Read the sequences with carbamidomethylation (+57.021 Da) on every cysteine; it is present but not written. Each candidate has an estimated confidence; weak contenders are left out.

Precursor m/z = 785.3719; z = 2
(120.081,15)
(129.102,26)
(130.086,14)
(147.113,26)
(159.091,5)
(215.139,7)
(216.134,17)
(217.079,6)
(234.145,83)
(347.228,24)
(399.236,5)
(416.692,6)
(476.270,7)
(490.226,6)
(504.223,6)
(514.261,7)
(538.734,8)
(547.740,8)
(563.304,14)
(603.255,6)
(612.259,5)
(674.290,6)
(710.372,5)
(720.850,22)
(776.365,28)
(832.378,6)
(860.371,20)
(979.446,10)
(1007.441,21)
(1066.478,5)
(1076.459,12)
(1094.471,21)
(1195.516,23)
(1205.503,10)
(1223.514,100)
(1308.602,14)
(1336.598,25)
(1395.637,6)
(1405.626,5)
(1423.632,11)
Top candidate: EIRDCWFSEISK [high]
Calculated monoisotopic mass: 1568.7293 Da
Error: -0.1 ppm
Matched intensity: 97%
Backbone bonds with an ion: 10 of 11
Assignments:
  120.081 imm F
  129.102 y1-H2O
  130.086 y1-NH3
  147.113 y1
  159.091 imm W
  215.139 a2
  216.134 y2-H2O
  234.145 y2
  347.228 y3
  399.236 b3
  476.270 y4
  504.223 b7++
  514.261 b4
  538.734 b8-H2O++
  547.740 b8++
  563.304 y5
  603.255 b9-H2O++
  612.259 b9++
  674.290 b5
  710.372 y6
  720.850 y11++
  776.365 p-H2O++
  832.378 a6
  860.371 b6
  979.446 a7
  1007.441 b7
  1066.478 a8
  1076.459 b8-H2O
  1094.471 b8
  1195.516 a9
  1205.503 b9-H2O
  1223.514 b9
  1308.602 a10
  1336.598 b10
  1395.637 a11
  1405.626 b11-H2O
  1423.632 b11

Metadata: The sample: run type: standard. The fragments were produced by HCD. Material: synthetic peptides.